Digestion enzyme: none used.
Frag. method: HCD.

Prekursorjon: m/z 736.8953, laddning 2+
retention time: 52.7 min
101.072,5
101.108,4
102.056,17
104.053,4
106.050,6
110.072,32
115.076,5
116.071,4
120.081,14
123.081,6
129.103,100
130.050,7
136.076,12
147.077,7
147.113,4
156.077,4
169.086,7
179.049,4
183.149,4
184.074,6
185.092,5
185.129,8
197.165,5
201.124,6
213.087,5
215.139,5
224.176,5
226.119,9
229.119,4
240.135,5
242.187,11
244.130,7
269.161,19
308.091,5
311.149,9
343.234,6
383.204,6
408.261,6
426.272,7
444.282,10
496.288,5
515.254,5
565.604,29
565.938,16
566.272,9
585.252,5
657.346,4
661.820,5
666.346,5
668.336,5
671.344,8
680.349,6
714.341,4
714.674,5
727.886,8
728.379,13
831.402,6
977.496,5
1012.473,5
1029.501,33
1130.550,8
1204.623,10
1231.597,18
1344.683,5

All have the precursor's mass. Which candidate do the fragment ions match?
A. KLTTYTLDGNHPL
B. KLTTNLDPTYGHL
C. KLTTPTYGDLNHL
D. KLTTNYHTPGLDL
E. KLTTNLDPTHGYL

Candidate C. Matched b and y ion counts: 10 for A, 11 for B, 16 for C, 9 for D and 9 for E.

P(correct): 99%
Annotated peaks: 269.161 is y2; 383.204 is y3; 496.288 is y4; 668.336 is y6; 831.402 is y7; 1029.501 is y9; 515.254 is y9(2+); 1130.550 is y10; 1231.597 is y11; 1344.683 is y12; 242.187 is b2; 343.234 is b3; 444.282 is b4; 977.496 is b9; 1204.623 is b11; 671.344 is b12(2+); 1012.473 is y9-NH3; 224.176 is b2-H2O; 426.272 is b4-H2O; 101.108 is a1; 727.886 is precursor-H2O(2+); 728.379 is precursor-NH3(2+); 110.072 is immonium H; 136.076 is immonium Y